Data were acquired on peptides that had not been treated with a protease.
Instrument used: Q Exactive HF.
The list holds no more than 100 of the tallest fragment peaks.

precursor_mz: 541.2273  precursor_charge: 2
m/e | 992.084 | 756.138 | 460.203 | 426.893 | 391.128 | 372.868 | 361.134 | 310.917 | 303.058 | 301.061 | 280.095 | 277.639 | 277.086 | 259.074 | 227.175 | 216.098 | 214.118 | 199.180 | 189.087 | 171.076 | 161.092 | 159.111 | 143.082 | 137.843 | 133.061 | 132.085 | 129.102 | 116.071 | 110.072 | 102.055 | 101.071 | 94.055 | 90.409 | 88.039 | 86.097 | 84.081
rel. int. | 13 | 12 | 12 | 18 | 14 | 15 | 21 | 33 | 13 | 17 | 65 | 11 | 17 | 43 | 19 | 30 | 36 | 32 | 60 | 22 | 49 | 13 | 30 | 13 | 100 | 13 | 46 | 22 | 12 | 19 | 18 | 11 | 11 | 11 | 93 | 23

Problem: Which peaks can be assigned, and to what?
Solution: 133.061 is y1+ +N, 280.095 is y2+ +M(+15.99), 189.087 is b2+ +ST, 361.134 is b4+ +GD, 460.203 is b5+ +V, 216.098 is y2-CH4SO+, 391.128 is y3-H2O+, 171.076 is b2-H2O+, 161.092 is a2+, 88.039 is imm. D, 102.055 is imm. E

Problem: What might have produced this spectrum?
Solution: STGDVNVEM(+15.99)N (very strong, 99%)

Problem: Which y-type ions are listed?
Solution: y1 and y2.

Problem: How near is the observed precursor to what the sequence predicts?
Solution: The mass error is +0.6 ppm, as the calculated m/z is 541.2270.

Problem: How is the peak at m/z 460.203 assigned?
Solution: The ion b5+ accounts for m/z 460.203: the first 5 residues (STGDV), charge 1+.

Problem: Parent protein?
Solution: Keratin, type I cytoskeletal 10 (KRT10, P13645), residues 298 to 307.